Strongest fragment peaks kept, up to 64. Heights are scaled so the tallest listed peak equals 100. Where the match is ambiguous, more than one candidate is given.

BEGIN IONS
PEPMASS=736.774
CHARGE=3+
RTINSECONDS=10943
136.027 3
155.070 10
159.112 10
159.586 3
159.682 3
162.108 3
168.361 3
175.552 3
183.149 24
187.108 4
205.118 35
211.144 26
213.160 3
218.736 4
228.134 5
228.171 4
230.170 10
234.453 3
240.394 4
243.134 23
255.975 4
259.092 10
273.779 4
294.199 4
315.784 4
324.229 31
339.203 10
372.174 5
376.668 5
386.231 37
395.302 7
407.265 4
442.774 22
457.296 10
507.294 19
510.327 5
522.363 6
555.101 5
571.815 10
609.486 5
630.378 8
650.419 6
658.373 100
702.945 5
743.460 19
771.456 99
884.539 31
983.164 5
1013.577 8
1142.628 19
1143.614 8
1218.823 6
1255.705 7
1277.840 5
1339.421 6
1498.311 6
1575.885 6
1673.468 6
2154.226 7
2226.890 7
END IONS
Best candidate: [TMT6plex]-GGISNILEELVVQPLLVSV
Certainty: 90%
PTMs: a TMT 6/10/11-plex tag on the N-terminus; Formula: C98[13C]4H175N22[15N]O30; Explained intensity: 65%; Measured neutral mass: 2207.300 Da; Cleavage: one end was not made by the enzyme
Interpreted peaks:
  183.149 int(PL-CO)
  187.108 y2-H2O
  205.118 y2
  211.144 int(PL)
  213.160 int(LV)
  228.134 int(NI)
  230.170 cleaved tag
  243.134 int(LE)
  259.092 int(EE)
  324.229 int(PLL)
  339.203 int(QPL)
  372.174 int(LEE)
  457.296 b3
  510.327 int(PLLVS)
  630.378 a5
  658.373 b5
  743.460 a6
  771.456 b6
  884.539 b7
  1013.577 b8
  1142.628 b9
  1255.705 b10

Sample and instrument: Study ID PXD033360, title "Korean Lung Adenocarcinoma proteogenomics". The sample originates from Homo sapiens. Experimental condition: material: lung tissue; clinical group: never-smoker lung adenocarcinoma without EGFR or ALK alteration; extract: tryptic peptides, high-pH reversed-phase fraction, global proteome; fraction: 19. The proteins had been digested by trypsin. Fragment spectra were generated by HCD and measured on Q Exactive.